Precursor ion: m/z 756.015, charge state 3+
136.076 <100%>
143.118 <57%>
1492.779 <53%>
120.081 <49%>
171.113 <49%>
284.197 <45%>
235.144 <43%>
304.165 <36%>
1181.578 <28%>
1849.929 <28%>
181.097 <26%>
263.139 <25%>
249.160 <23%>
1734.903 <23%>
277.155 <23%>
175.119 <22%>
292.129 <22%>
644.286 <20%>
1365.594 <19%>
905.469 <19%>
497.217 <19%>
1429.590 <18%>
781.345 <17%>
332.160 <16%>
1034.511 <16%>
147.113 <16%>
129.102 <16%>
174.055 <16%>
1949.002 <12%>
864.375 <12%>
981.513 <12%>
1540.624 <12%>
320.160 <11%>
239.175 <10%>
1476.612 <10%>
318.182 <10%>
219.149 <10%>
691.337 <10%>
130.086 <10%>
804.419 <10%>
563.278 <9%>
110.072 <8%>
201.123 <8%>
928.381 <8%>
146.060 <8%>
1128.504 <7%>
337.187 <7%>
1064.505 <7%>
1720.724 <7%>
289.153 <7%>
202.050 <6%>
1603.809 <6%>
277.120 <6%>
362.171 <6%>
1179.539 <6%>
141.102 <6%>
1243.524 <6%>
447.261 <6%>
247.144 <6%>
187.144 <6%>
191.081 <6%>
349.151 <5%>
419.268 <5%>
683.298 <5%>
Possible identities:
1. GLLYVYQGEDSLM[+15.9949]HFC[+57.0215]W[+3.9949]K (90%)
Chemical formula: C103H148N24O30S2
Calculated mass: 2265.0235 Da
Share of listed intensity explained: 59%
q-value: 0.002
Precursor neutral mass: 2265.023 Da
Ions assigned:
110.072: imm(H)
120.081: imm(F)
129.102: y1-H2O
130.086: y1-NH3
136.076: imm(Y)
143.118: a2
147.113: y1
171.113: b2
201.123: internal SL
235.144: internal YV-CO
249.160: internal LY-CO
263.139: internal YV
277.155: internal LY
284.197: b3
292.129: internal YQ
320.160: y2-NH3
337.187: y2
349.151: internal YQG
419.268: a4
447.261: b4
497.217: y3
644.286: y4
781.345: y5
928.381: y6
1064.505: y8-CH4SO
1128.504: y8
1243.524: y9
1365.594: y11-CH4SO
1429.590: y11
1540.624: y12-NH3
1720.724: y13

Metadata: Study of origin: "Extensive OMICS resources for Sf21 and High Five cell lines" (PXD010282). Organisms in this study: Spodoptera frugiperda and Trichoplusia ni. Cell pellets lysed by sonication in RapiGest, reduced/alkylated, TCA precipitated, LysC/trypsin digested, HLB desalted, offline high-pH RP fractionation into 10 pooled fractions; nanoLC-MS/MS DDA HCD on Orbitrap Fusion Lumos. Protease: trypsin. Fragment peaks have been charge-reduced to 1+ wherever their charge could be determined.